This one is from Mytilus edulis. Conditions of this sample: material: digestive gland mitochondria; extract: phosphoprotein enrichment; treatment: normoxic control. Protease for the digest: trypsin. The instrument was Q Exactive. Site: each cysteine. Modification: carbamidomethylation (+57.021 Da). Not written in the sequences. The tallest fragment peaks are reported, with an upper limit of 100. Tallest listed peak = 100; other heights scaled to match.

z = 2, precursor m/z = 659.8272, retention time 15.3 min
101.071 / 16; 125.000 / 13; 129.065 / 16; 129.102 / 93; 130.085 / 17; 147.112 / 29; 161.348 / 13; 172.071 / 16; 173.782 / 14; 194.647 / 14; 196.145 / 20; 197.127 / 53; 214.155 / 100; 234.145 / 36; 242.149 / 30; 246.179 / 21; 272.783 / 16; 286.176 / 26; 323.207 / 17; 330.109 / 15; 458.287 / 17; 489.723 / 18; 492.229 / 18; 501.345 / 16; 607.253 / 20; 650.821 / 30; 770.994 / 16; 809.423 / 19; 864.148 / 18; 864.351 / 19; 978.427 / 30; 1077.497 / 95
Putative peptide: QIVNEKDEESK
P(correct): 99%
Error: -1.0 ppm | Explained intensity: 64% | Backbone bonds with an ion: 6 of 10 | From protein: Formin-like protein 1,Formin-like protein 2,Formin-like protein,Formin-like protein 3 (MEDL_46548, A0A8S3TRM0) | Protein positions: 528-538 | Taxon: Mytilus edulis | Observed mass: 1317.640 Da | Order not fixed by the main ion series: Q1-I2, N4-K6
Matched peaks: 101.071 a1, 129.102 y1-H2O, 130.085 y1-NH3, 147.112 y1, 214.155 a2, 234.145 y2, 242.149 b2, 323.207 b3-H2O, 489.723 y8 2+, 492.229 y4, 607.253 y5, 650.821 p-H2O 2+, 809.423 b7-H2O, 978.427 y8, 1077.497 y9